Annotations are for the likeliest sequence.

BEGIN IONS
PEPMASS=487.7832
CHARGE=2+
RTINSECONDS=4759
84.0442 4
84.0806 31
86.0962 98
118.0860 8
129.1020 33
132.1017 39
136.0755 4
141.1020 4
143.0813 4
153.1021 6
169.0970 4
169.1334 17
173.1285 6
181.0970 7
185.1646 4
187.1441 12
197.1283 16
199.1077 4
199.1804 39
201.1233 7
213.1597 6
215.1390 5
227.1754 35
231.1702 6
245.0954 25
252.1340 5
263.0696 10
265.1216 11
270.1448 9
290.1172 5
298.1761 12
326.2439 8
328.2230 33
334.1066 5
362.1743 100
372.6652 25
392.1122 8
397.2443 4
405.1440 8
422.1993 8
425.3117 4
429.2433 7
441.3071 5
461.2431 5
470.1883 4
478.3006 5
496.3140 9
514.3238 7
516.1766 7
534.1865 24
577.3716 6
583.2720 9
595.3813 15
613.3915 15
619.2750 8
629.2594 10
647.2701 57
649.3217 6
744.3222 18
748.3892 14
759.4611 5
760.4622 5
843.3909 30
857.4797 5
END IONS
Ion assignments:
- y(1) +V, 118.0860
- y(2) +M[+15.9949], 265.1216
- y(3) +P, 362.1743
- y(6) +SVT, 649.3217
- b(2) +LV, 213.1597
- b(3) +L, 326.2439
- b(6) +SVT, 613.3915
- b(8) +PM[+15.9949], 857.4797
- y(2)-CH4SO, 201.1233
- y(3)-CH4SO, 298.1761
- b(6)-H2O, 595.3813
- a(2), 185.1646
- imm(L/I), 86.0962
Ranking:
1. LVLSVTPM[+15.9949]V [possible]
2. LVLSTVPM[+15.9949]V [unlikely]
These differ by one swap of neighbours.
Neutral mass: 973.552 Da

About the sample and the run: This one is from Homo sapiens. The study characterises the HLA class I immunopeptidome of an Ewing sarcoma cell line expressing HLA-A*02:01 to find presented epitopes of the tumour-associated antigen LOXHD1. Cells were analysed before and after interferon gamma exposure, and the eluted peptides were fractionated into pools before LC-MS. The samples were not digested with a protease. Acquisition: HCD on Orbitrap Fusion.